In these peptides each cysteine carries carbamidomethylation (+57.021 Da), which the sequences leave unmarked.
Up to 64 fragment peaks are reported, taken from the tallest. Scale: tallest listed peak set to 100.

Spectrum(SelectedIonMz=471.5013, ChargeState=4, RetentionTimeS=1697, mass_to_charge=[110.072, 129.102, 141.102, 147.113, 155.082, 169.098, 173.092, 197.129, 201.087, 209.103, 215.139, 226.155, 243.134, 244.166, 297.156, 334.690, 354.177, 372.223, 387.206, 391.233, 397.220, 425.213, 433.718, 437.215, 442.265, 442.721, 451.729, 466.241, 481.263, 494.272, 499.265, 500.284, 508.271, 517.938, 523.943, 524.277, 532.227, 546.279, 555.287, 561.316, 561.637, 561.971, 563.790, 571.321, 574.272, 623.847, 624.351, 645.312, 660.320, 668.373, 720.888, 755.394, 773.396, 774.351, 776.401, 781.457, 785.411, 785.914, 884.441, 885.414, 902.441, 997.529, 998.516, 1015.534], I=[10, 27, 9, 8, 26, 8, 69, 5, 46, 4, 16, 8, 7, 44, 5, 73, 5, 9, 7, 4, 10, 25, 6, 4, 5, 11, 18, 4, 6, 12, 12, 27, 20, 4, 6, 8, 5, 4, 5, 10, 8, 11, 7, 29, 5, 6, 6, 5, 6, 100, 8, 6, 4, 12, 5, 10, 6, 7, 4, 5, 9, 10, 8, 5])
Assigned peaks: 147.113 (y_1); 244.166 (y_2); 372.223 (y_4); 500.284 (y_6); 571.321 (y_7); 668.373 (y_8); 334.690 (y_8 2+); 781.457 (y_9); 391.233 (y_9 2+); 623.847 (y_13 2+); 720.888 (y_15 2+); 785.411 (y_16 2+); 523.943 (y_16 3+); 561.637 (y_17 3+); 201.087 (b_2); 774.351 (b_7); 129.102 (y_1-H2O); 226.155 (y_2-H2O); 776.401 (y_16-H2O 2+); 173.092 (a_2); 141.102 (PA-CO internal); 169.098 (PA internal); 209.103 (HA internal); 215.139 (EL-CO internal); 243.134 (EL internal); 297.156 (PAGA internal); 354.177 (PAGAG internal); 425.213 (PAGAGA internal); 437.215 (LQ(+0.98)GH internal); 442.265 (AEKL internal); 466.241 (HAEK internal); 110.072 (H immonium); 524.277 (y_16 3+ iso1); 561.971 (y_17 3+ iso1); 624.351 (y_13 2+ iso1); 785.914 (y_16 2+ iso1)
Proposed peptides:
- AELQ(+0.98)GHHAEKLPAGAGAPK - 0.98
PTMs: deamidation on Q4
Precursor mass error: +3.4 ppm
Intensity explained: 73%
Taxon: Homo sapiens

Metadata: The origin of the sample is Homo sapiens. The peptides result from digestion with trypsin. Fragmented using HCD.